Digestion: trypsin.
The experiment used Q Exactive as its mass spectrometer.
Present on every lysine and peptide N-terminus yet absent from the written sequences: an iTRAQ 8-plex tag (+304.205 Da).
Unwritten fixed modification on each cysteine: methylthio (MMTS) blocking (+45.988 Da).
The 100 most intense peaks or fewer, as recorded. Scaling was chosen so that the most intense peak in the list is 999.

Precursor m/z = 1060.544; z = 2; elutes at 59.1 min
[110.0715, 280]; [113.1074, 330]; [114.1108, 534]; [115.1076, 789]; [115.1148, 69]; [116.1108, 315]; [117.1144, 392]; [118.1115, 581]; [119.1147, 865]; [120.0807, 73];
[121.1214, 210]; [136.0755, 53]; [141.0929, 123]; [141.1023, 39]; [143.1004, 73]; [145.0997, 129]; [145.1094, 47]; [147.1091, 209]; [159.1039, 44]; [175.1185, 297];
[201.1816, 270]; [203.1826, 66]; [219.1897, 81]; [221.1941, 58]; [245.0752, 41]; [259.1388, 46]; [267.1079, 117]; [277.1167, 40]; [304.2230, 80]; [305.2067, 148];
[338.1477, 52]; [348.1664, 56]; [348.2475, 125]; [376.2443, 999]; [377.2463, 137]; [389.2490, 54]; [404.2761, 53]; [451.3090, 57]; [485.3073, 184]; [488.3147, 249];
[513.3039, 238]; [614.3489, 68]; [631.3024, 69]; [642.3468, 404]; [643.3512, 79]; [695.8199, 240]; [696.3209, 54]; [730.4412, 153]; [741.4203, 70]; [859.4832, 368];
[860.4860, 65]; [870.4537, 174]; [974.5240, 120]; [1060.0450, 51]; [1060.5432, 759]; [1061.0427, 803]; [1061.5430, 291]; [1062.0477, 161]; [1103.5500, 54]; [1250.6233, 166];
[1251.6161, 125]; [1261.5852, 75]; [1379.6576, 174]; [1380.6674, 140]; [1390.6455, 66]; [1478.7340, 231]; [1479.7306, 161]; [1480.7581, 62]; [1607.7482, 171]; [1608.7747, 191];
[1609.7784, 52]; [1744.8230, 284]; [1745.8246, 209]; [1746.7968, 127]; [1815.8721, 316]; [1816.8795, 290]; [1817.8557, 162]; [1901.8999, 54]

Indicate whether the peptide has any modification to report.
None.

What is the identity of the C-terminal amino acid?
R = arginine.

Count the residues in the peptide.
Peptide length = 15 residues.

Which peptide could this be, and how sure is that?
AHEVEFEDEIEVLTR
Certainty: near certain, 99%

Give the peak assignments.
y1: 175.1185
y3: 389.2490
y4: 488.3147
y6: 730.4412
y7: 859.4832
y8: 974.5240
y9: 1103.5500
y10: 1250.6233
y11: 1379.6576
y12: 1478.7340
y13: 1607.7482
y14: 1744.8230
b1: 376.2443
b2: 513.3039
b3: 642.3468
b4: 741.4203
b5: 870.4537
b8: 1261.5852
b8^2: 631.3024
b9: 1390.6455
b9^2: 695.8199
y2-17: 259.1388
a1: 348.2475
a2: 485.3073
a3: 614.3489
precursor^2: 1060.5432
int ED: 245.0752
int HE: 267.1079
int EF: 277.1167
imm(H): 110.0715
reporter ion: 113.1074
reporter ion: 114.1108
reporter ion: 115.1076
reporter ion: 115.1148
reporter ion: 116.1108
reporter ion: 117.1144
reporter ion: 118.1115
reporter ion: 119.1147
reporter ion: 121.1214
b1 isotope: 377.2463
b3 isotope: 643.3512
b9^2 isotope: 696.3209
y7 isotope: 860.4860
precursor^2 isotope: 1061.0427
precursor^2 2nd isotope: 1061.5430
precursor^2 3rd isotope: 1062.0477
y10 isotope: 1251.6161
y11 isotope: 1380.6674
y12 isotope: 1479.7306
y14 isotope: 1745.8246

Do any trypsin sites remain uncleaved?
No missed sites.

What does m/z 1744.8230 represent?
m/z 1744.8230 is identified as y14, representing the last 14 residues (HEVEFEDEIEVLTR), charge 1+.

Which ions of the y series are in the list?
y1, y3, y4, y6, y7, y8, y9, y10, y11, y12, y13 and y14.